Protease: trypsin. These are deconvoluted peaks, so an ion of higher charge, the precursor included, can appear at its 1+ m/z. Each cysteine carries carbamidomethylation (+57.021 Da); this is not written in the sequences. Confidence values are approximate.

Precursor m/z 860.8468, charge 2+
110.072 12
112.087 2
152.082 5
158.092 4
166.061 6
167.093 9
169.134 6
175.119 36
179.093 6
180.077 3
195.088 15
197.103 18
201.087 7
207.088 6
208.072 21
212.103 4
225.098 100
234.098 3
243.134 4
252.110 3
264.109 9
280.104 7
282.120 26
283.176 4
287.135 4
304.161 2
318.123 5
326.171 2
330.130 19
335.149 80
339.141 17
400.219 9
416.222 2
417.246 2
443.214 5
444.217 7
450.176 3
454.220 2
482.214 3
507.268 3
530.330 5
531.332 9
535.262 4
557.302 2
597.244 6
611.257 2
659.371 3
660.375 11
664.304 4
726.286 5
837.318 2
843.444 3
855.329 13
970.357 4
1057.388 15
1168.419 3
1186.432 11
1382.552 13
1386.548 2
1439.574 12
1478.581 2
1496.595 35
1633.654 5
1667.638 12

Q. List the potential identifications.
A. SHGGPVESDEEFDCR
ID confidence: confident

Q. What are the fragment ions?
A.
110.072  immonium H
112.087  immonium R-NH3
158.092  y1-NH3
167.093  int(HG-CO)
175.119  y1
195.088  int(HG)
197.103  a2
207.088  b2-H2O
212.103  int(GGP)
225.098  b2
252.110  int(HGG)
264.109  b3-H2O
282.120  b3
318.123  y2-NH3
326.171  int(PVE)
335.149  y2
339.141  b4
450.176  y3
507.268  a6
535.262  b6
597.244  y4
664.304  b7
726.286  y5
837.318  y6-H2O
855.329  y6
970.357  y7
1057.388  y8
1168.419  y9-H2O
1186.432  y9
1382.552  y11
1386.548  b13
1439.574  y12
1478.581  y13-H2O
1496.595  y13
1633.654  y14

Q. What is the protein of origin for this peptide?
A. Cytochrome c oxidase subunit 5A, mitochondrial (LOC118277736, A0A2H1VMS2, Spodoptera frugiperda), residues 31 to 45.